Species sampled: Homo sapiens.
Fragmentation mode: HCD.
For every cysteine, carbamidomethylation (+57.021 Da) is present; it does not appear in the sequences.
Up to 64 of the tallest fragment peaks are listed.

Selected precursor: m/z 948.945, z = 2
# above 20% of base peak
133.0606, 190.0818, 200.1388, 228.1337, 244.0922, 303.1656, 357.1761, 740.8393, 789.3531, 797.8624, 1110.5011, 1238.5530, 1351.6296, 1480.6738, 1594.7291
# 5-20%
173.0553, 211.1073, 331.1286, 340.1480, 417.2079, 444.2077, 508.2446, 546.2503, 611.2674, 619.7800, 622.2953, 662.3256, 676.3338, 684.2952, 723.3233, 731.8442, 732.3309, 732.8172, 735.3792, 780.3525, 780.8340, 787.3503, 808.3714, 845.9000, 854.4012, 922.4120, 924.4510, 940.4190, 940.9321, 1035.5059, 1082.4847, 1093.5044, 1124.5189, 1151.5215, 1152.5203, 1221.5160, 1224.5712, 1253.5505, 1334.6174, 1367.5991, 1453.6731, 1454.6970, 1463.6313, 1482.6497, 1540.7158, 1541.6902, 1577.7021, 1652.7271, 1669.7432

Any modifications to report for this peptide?
The answer is no.

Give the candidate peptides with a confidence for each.
INESTQNWHQLENIGN
Estimated confidence: 0.99

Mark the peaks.
y1+ = 133.0606; y2-NH3+ = 173.0553; y2+ = 190.0818; a2+ = 200.1388; b2-NH3+ = 211.1073; b2+ = 228.1337; internal NE = 244.0922; y3+ = 303.1656; b3-NH3+ = 340.1480; b3+ = 357.1761; y4+ = 417.2079; b4+ = 444.2077; y5+ = 546.2503; b10-NH3++ = 611.2674; b10++ = 619.7800; b12-H2O++ = 731.8442; b12-NH3++ = 732.3309; b12++ = 740.8393; b7+ = 787.3503; b13-NH3++ = 789.3531; b13++ = 797.8624; b14-NH3++ = 845.9000; b14++ = 854.4012; y8+ = 924.4510; y9-NH3+ = 1093.5044; b9+ = 1110.5011; b10-NH3+ = 1221.5160; y10+ = 1224.5712; b10+ = 1238.5530; b11-NH3+ = 1334.6174; b11+ = 1351.6296; y12+ = 1453.6731; b12+ = 1480.6738; y13+ = 1540.7158; b13-NH3+ = 1577.7021; b13+ = 1594.7291; y14-NH3+ = 1652.7271; y14+ = 1669.7432

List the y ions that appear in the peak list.
y1, y2, y3, y4, y5, y8, y10, y12, y13 and y14.

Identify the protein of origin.
Calponin-1 (CNN1, P51911), residues 75 to 90.

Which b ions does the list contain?
b2, b3, b4, b7, b9, b10, b11, b12, b13 and b14.

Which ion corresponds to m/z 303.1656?
The annotation at m/z 303.1656 is y3+, which stands for the last 3 residues (IGN), charge 1+.